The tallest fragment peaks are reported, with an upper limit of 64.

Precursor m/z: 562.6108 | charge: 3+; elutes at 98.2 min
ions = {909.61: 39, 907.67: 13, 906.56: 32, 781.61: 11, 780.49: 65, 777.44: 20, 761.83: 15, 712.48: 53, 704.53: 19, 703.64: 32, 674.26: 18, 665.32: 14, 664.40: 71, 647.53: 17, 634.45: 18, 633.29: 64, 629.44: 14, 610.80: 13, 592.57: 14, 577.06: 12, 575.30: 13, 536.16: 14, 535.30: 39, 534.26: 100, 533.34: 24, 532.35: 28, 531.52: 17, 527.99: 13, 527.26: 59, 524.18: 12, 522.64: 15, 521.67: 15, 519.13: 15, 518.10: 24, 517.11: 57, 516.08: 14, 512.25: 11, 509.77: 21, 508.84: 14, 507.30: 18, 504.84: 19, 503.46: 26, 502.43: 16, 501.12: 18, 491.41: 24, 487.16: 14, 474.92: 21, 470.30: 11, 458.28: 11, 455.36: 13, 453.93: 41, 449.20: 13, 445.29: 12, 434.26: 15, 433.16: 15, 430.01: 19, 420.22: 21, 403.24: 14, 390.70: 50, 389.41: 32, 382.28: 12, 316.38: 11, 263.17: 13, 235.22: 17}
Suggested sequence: YVASNELEFVNSWK, 99%
Chemical formula: C78H112N18O24
Calculated mass: 1684.8097 Da
Explained intensity: 45%
Cleavages seen: 7 of 13
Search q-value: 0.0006
Residues the ladder does not order: Y1-V2, A3-E6, S12-K14
Peak labels:
m/z 235.22: a2+
m/z 263.17: b2+
m/z 389.41: b7++
m/z 403.24: b4-H2O+ or y3-NH3+
m/z 420.22: y3+
m/z 453.93: b8++
m/z 455.36: y7++
m/z 527.26: b9++
m/z 534.26: y4+
m/z 633.29: y5+ or y10++
m/z 664.40: b6+
m/z 665.32: b6+ iso1
m/z 712.48: y12++
m/z 777.44: b7+
m/z 780.49: y6+
m/z 781.61: y6+ iso1
m/z 906.56: b8+
m/z 907.67: b8+ iso1
m/z 909.61: y7+

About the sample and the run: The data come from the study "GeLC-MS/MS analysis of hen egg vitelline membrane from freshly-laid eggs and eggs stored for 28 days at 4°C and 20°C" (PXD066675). Source species: Gallus gallus. The sample: strain: Lohmann Tradition laying hens; material: egg vitelline membrane; time: 28 days storage; treatment: storage at 20 °C. The enzyme used for digestion was trypsin. Recorded on LTQ Orbitrap Velos. The fragment scans are low resolution (about ±0.5 m/z).